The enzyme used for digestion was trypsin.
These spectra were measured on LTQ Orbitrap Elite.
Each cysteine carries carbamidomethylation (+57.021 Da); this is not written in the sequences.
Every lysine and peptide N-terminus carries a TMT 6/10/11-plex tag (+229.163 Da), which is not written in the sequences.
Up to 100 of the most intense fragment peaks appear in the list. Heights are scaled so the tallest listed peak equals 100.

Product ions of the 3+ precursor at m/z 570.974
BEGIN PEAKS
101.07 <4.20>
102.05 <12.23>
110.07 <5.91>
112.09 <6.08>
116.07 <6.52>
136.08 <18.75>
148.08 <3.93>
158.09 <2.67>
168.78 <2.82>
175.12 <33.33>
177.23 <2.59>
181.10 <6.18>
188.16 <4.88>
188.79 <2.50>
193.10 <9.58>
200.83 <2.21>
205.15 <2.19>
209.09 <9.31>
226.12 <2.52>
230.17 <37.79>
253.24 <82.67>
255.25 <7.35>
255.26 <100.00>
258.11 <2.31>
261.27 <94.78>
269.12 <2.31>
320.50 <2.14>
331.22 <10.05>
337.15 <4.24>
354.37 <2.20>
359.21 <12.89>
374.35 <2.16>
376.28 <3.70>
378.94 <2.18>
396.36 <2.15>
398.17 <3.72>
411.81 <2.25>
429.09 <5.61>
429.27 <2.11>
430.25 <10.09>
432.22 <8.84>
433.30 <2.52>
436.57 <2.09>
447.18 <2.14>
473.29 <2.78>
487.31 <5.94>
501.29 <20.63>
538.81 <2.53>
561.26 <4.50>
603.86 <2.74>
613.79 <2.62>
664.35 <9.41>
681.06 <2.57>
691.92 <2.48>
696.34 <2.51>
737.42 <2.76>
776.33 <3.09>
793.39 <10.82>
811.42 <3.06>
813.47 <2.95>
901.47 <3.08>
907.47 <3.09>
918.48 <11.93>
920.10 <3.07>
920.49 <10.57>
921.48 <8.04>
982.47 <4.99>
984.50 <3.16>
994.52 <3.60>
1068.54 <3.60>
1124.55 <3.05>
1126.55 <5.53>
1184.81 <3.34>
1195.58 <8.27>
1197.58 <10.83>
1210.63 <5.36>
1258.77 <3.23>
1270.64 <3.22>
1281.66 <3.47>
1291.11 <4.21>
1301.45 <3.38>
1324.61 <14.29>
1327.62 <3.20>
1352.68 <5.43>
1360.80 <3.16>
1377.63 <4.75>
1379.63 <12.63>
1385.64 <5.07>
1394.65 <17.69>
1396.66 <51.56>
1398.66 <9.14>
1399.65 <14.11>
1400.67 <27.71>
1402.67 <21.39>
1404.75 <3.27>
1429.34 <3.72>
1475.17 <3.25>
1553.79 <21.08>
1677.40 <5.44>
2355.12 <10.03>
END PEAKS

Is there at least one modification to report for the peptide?
No modifications to list.

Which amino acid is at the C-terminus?
R, arginine.

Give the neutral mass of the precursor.
A neutral mass of 1709.900 Da follows from (m/z − 1.00728) × 3.

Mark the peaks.
175.12 y1 +R
432.22 y3 +QE
561.26 y4 +E
1210.63 y7 +YEK
1281.66 y8 +A
359.21 b1 +E
430.25 b2 +A
501.29 b3 +A
664.35 b4 +Y
793.39 b5 +E
158.09 y1-NH3
331.22 a1
473.29 a3
101.07 immonium Q
102.05 immonium E
112.09 immonium R-NH3
136.08 immonium Y
230.17 cleaved tag

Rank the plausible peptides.
EAAYEKEQER
Confidence: 99%
Lower-ranked matches: none in contention

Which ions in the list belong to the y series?
y1, y3, y4, y7 and y8.

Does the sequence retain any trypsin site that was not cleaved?
Missed cleavages: 1; C-terminal to K6.

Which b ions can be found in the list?
b1, b2, b3, b4 and b5.

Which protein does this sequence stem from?
Cilia- and flagella-associated protein 45 (MGAL_10B036346, A0A8B6EZW6), residues 361 to 370.